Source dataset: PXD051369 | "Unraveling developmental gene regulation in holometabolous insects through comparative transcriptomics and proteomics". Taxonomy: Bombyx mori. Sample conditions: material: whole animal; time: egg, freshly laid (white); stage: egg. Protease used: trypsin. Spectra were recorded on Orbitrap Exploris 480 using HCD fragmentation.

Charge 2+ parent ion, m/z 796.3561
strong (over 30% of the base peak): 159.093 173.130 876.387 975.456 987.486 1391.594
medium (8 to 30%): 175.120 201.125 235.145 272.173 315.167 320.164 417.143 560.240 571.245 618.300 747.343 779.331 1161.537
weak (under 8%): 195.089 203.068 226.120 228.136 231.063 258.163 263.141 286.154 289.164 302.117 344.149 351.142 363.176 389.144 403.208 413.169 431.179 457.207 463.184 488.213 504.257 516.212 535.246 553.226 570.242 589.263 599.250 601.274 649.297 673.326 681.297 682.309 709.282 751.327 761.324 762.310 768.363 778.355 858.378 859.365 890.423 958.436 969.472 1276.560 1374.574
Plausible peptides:
  SIN(deam)DWVEENTNNR (high, 98%)
Theoretical neutral mass: 1590.6910 Da | Matched intensity: 66% | Bond coverage: 11 of 12
Fragment assignments: 175.120 is y1+ | 289.164 is y2+ | 403.208 is y3+ | 504.257 is y4+ | 618.300 is y5+ | 747.343 is y6+ | 876.387 is y7+ | 975.456 is y8+ | 1161.537 is y9+ | 1276.560 is y10+ | 1391.594 is y11+ | 201.125 is b2+ | 431.179 is b4+ | 601.274 is y5-NH3+ | 858.378 is y7-H2O+ | 859.365 is y7-NH3+ | 958.436 is y8-NH3+ | 1374.574 is y11-NH3+ | 413.169 is b4-H2O+ | 599.250 is b5-H2O+ | 173.130 is a2+ | 203.068 is int(N(deam)D-CO) | 231.063 is int(N(deam)D) | 302.117 is int(DW) | 344.149 is int(IN(deam)D) | 417.143 is int(N(deam)DW) | 516.212 is int(N(deam)DWV) | 159.093 is imm W